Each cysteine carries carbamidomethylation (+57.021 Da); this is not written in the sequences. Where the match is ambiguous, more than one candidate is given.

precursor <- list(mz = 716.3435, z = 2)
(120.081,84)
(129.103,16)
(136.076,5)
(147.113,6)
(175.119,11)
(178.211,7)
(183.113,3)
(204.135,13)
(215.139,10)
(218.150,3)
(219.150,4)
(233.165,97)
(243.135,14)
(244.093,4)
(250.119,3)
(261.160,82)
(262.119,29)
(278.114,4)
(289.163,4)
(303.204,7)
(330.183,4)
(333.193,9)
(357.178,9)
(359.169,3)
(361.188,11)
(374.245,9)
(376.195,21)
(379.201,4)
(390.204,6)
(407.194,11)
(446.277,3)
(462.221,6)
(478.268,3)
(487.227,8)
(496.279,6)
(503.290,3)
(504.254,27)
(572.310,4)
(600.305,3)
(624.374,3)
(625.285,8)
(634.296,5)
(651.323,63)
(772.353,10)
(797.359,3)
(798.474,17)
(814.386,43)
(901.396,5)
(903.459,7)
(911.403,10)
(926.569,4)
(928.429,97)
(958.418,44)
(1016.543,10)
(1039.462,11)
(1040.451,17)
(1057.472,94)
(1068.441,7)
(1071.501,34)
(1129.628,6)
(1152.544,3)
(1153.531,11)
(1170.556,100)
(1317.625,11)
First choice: LFLENYFQSNR with an M+1 precursor
P(correct): 0.90
PTMs: none
Calculated monoisotopic mass: 1429.6990 Da
Intensity explained: 74%
Observed mass: 1430.672 Da (M+1 peak)
Residues whose order the peaks leave open: none
Ions assigned: 120.081 [imm(F)], 136.076 [imm(Y)], 175.119 [y(1)], 215.139 [int LE-CO], 233.165 [a(2)], 243.135 [int LE], 244.093 [int EN], 250.119 [int NY-CO], 261.160 [b(2)], 278.114 [int NY], 289.163 [y(2)], 357.178 [int LEN], 359.169 [y(3)-NH3], 374.245 [b(3)], 376.195 [y(3)], 390.204 [int FLE], 487.227 [y(4)-NH3], 503.290 [b(4)], 504.254 [y(4)], 600.305 [b(5)-NH3], 634.296 [y(5)-NH3], 651.323 [y(5)], 797.359 [y(6)-NH3], 814.386 [y(6)], 911.403 [y(7)-NH3], 928.429 [y(7)], 1039.462 [y(8)-H2O], 1040.451 [y(8)-NH3], 1057.472 [y(8)], 1152.544 [y(9)-H2O], 1153.531 [y(9)-NH3], 1170.556 [y(9)], 1317.625 [y(10)]

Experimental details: Sample origin: Borreliella burgdorferi. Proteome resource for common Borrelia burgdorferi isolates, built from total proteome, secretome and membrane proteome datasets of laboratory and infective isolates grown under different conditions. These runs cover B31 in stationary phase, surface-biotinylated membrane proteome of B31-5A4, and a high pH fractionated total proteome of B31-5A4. Sample conditions: run type: fraction series; strain: B31-5A4; extract: total proteome, high pH reversed-phase fractionation; fraction: fraction 12.